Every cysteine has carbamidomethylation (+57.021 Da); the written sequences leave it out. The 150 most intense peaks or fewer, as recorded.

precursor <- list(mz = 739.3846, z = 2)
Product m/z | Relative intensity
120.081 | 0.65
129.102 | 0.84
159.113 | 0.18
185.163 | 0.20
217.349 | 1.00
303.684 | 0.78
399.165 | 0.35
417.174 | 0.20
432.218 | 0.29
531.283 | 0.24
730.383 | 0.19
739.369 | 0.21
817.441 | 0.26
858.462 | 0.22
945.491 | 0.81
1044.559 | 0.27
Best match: QGFTVSVEVVNGNK 90%
Elemental formula: C64H104N18O22
Calculated monoisotopic mass: 1476.7573 Da
Share of listed intensity explained: 53%
Cleavages seen: 5 of 13
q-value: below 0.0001
Source protein: Efflux RND transporter periplasmic adaptor subunit (IGS65_003825, A0AAX1K4G5)
Protein's organism: Streptococcus mutans
Stretches of unproven order: Q1-T4, V7-V9, N11-K14
Annotation: imm(F) 120.081, y1-H2O 129.102, b4-NH3 417.174, y4 432.218, y5 531.283, y8 858.462, y9 945.491, y10 1044.559

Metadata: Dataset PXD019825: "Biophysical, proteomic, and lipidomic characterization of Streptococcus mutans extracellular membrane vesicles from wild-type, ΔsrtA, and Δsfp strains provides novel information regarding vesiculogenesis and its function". The analysed material came from Streptococcus mutans serotype C. Conditions of this sample: material: cytoplasmic membrane; medium: Terleckyj defined medium; genotype: wild type. The peptides result from digestion with trypsin. Acquisition was done on Q Exactive HF.